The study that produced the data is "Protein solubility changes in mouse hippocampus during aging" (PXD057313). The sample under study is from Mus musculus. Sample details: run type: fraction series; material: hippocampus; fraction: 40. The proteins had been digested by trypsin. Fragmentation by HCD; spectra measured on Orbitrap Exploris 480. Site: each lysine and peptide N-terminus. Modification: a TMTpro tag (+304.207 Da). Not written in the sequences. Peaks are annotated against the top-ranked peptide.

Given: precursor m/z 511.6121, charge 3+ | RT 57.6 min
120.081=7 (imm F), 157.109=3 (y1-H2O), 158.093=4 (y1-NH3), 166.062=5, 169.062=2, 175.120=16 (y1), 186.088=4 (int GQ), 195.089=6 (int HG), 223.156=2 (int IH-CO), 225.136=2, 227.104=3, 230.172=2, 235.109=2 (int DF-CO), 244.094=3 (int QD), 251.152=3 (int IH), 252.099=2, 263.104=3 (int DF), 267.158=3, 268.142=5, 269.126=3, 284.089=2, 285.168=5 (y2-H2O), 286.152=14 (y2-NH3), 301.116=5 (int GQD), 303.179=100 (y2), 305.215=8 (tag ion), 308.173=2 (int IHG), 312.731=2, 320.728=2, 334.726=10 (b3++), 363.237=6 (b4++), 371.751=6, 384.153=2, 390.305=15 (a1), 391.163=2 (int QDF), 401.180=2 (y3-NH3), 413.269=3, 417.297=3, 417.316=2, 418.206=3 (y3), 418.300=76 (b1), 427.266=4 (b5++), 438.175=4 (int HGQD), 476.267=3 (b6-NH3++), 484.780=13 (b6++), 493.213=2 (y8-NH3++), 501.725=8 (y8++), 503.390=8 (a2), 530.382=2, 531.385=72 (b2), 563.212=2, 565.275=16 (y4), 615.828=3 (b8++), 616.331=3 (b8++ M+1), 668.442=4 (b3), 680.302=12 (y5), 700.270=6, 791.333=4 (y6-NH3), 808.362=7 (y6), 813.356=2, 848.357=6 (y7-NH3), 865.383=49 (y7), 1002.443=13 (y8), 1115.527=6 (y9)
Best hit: IIHGQDFDQR
ID confidence: near certain, 99%
Next best: -
Formula: C61[13C]7H106N18[15N]2O20 | Monoisotopic mass: 1531.8068 Da | Intensity explained: 90% | Bonds covered: 9 of 9 | Neutral mass: 1531.814 Da